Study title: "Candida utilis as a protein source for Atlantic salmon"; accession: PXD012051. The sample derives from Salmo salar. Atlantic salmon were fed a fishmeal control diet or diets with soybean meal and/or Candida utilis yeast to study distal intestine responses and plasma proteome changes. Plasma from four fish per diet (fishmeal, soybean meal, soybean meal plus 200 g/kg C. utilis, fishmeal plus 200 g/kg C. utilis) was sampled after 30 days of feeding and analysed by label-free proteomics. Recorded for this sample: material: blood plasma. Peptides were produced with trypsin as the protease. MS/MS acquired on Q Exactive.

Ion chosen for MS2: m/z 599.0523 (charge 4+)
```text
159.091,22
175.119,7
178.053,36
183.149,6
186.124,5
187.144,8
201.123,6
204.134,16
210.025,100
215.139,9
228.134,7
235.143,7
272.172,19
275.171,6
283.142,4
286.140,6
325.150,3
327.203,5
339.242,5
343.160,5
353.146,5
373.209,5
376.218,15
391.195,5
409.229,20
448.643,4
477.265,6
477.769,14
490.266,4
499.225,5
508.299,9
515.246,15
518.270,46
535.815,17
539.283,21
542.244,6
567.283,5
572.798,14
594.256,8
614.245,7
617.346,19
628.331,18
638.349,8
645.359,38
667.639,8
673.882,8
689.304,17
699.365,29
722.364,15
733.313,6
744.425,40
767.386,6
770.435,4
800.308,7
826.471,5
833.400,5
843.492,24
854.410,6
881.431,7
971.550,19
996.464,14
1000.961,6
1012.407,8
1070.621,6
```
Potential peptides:
#1 QTASEDGEQTLYVQVVHVHPR [confident, 99%]
Mods: none
Molecular formula: C103H161N31O35
Calculated mass: 2392.1771 Da
Mass error: +1.2 ppm
Explained intensity: 35%
Bonds covered: 11 of 20
Ion assignments: y6 (744.425); y5 (645.359); y7 (843.492); y3 (409.229); y2 (272.172); y10^2 (617.346); y8 (971.550); y5-NH3 (628.331); y9^2 (535.815); y8-NH3^2 (477.769); y4 (508.299); y11^2 (673.882); b8-H2O (800.308); y1 (175.119); b6-H2O (614.245); y9 (1070.621); internal YVQ (391.195); y7-NH3 (826.471); internal VQV (327.203); internal YVQV (490.266); b3-H2O (283.142)